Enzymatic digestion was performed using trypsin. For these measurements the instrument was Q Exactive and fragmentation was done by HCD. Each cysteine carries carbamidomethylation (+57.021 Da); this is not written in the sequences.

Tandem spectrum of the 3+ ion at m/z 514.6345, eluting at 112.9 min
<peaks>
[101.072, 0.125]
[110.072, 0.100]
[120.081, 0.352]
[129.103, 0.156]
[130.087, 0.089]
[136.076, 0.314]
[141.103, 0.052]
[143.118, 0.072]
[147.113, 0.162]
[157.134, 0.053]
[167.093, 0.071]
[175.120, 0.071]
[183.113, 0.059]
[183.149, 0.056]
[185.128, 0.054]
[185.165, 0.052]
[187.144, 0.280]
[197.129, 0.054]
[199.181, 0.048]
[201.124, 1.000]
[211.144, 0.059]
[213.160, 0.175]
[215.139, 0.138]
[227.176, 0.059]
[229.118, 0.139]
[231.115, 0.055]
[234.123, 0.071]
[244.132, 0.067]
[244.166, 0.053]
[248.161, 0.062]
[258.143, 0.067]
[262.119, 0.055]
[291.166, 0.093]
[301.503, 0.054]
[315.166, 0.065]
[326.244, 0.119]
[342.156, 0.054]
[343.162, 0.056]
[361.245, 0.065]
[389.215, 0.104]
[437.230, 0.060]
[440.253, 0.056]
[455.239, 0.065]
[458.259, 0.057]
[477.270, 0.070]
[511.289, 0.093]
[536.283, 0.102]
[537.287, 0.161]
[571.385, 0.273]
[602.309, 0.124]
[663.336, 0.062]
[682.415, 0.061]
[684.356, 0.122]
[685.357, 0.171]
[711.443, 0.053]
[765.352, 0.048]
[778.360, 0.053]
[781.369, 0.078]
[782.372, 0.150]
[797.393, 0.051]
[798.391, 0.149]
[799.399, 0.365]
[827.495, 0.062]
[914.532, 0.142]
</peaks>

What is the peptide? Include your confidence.
TLTAAAVSGAQPILTK
Certainty: 0.99

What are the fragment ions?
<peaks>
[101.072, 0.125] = immonium Q
[110.072, 0.100] = ?
[120.081, 0.352] = ?
[129.103, 0.156] = y1-H2O
[130.087, 0.089] = y1-NH3
[136.076, 0.314] = ?
[141.103, 0.052] = ?
[143.118, 0.072] = ?
[147.113, 0.162] = y1
[157.134, 0.053] = ?
[167.093, 0.071] = ?
[175.120, 0.071] = ?
[183.113, 0.059] = ?
[183.149, 0.056] = ?
[185.128, 0.054] = ?
[185.165, 0.052] = ?
[187.144, 0.280] = a2
[197.129, 0.054] = b2-H2O
[199.181, 0.048] = ?
[201.124, 1.000] = ?
[211.144, 0.059] = ?
[213.160, 0.175] = ?
[215.139, 0.138] = b2
[227.176, 0.059] = ?
[229.118, 0.139] = ?
[231.115, 0.055] = ?
[234.123, 0.071] = ?
[244.132, 0.067] = int TAA
[244.166, 0.053] = ?
[248.161, 0.062] = y2
[258.143, 0.067] = int AVS
[262.119, 0.055] = ?
[291.166, 0.093] = ?
[301.503, 0.054] = ?
[315.166, 0.065] = int TAAA
[326.244, 0.119] = ?
[342.156, 0.054] = ?
[343.162, 0.056] = ?
[361.245, 0.065] = y3
[389.215, 0.104] = ?
[437.230, 0.060] = ?
[440.253, 0.056] = b5-H2O
[455.239, 0.065] = ?
[458.259, 0.057] = b5
[477.270, 0.070] = ?
[511.289, 0.093] = b6-H2O
[536.283, 0.102] = ?
[537.287, 0.161] = ?
[571.385, 0.273] = y5
[602.309, 0.124] = ?
[663.336, 0.062] = ?
[682.415, 0.061] = y6-NH3
[684.356, 0.122] = ?
[685.357, 0.171] = ?
[711.443, 0.053] = ?
[765.352, 0.048] = ?
[778.360, 0.053] = ?
[781.369, 0.078] = ?
[782.372, 0.150] = ?
[797.393, 0.051] = ?
[798.391, 0.149] = ?
[799.399, 0.365] = ?
[827.495, 0.062] = y8
[914.532, 0.142] = y9
</peaks>

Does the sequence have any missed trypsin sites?
None present.